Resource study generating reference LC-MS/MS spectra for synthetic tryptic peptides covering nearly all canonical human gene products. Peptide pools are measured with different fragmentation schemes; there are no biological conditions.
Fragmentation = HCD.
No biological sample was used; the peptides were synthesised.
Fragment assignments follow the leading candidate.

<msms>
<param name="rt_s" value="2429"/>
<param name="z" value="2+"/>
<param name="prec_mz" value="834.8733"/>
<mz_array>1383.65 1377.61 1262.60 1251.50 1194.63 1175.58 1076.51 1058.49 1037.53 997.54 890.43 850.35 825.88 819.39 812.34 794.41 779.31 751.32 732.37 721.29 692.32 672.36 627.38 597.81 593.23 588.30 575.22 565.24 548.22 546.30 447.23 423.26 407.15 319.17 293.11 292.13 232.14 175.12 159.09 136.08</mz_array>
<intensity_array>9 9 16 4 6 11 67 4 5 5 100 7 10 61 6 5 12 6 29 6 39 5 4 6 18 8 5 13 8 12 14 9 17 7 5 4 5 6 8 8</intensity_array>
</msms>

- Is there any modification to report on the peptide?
  No reportable modification.

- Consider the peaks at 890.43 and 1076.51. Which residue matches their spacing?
  The gap is 186.08, which matches tryptophan (W), residue mass 186.08.

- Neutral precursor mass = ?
  A neutral mass of 1667.732 Da follows from (m/z − 1.00728) × 2.

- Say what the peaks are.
  y1 +R 175.12 | y2 +G 232.14 | y3 +S 319.17 | y4 +Q 447.23 | y5 +V 546.30 | y7 +GE 732.37 | y8 +S 819.39 | y9 +A 890.43 | y10 +W 1076.51 | y11 +W 1262.60 | y12 +D 1377.61 | b3 +AGY 292.13 | b4 +D 407.15 | b5 +W 593.23 | b6 +W 779.31 | b7 +A 850.35 | y10-H2O 1058.49 | b5-H2O 575.22 | a5 565.24 | a6 751.32 | prec-H2O 2+ 825.88 | Y immonium 136.08 | W immonium 159.09

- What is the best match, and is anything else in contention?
  AGYDWWASGEVQSGR
Match confidence: near certain

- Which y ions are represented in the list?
  y1, y2, y3, y4, y5, y7, y8, y9, y10, y11 and y12.